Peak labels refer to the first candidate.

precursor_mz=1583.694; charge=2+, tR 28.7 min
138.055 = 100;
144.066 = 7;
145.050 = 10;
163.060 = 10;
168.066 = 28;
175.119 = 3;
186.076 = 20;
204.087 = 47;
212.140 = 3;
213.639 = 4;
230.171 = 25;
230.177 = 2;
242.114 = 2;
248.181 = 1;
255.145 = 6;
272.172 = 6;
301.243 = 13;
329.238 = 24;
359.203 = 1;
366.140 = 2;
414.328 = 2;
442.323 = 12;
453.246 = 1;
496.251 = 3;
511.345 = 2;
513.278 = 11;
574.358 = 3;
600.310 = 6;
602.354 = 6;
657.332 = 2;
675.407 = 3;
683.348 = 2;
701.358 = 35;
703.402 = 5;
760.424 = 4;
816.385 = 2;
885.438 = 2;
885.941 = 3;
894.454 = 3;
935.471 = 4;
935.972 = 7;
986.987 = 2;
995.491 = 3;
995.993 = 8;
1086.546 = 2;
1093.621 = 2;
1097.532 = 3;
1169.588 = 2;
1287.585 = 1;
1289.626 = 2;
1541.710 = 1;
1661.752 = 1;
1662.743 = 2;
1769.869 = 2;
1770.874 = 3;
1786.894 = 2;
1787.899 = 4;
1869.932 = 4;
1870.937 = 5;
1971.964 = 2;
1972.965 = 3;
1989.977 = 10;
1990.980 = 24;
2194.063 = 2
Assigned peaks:
| m/z | ion |
|---|---|
| 138.055 | ox HexNAc fragment |
| 204.087 | ox HexNAc |
| 701.358 | y7 |
| 168.066 | ox HexNAc-2H2O |
| 230.171 | intact tag |
| 1990.980 | Y1 isotope |
| 329.238 | b1 |
| 186.076 | ox HexNAc-H2O |
| 301.243 | a1 |
| 442.323 | b2 |
| 513.278 | y5 |
| 1989.977 | Y1 |
| 995.993 | Y1++ isotope |
| 144.066 | ox HexNAc fragment |
| 602.354 | b3 |
| 255.145 | y2-NH3 |
| 272.172 | y2 |
| 600.310 | y6 |
| 703.402 | b4 |
| 760.424 | b5 |
| 1787.899 | Y0 isotope |
| 995.491 | Y1++ |
| 496.251 | y5-NH3 |
| 175.119 | y1 |
| 675.407 | a4 |
| 574.358 | a3 |
| 414.328 | a2 |
| 1086.546 | b8 |
| 816.385 | y8 |
| 366.140 | ox HexHexNAc |
| 1786.894 | Y0 |
| 683.348 | y7-H2O |
| 242.114 | internal SPG |
| 1169.588 | b9-H2O |
| 359.203 | y3 |
Possible peptides:
1. (tmt)-VIC(cam)TGPN(HexNAc2Hex6)DTSPGSPR at M+1 (0.90)
Chemical formula: C123[13C]4H210N23[15N]O66S
Explained intensity: 83%
Protein match: Glutamate receptor ionotropic, NMDA 1 (Grin1, P35438)
Taxon: Mus musculus
Measured neutral mass: 3165.373 Da (M+1 peak)
Residues whose order the peaks leave open: P6-N7, P11-G12

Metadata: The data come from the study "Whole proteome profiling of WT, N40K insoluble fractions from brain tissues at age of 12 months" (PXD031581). Source species: Mus musculus. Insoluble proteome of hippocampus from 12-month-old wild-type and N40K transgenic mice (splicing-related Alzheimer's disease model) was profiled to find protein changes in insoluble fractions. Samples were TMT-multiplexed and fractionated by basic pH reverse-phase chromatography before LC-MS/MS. Recorded for this sample: run type: fraction series; material: hippocampus; time: 12 months of age; extract: RIPA-insoluble fraction (8 M urea, 2% SDS); tmt mix: wild type and N40K transgenic; fraction: 35. Protease: trypsin. Measured on Q Exactive HF (HCD).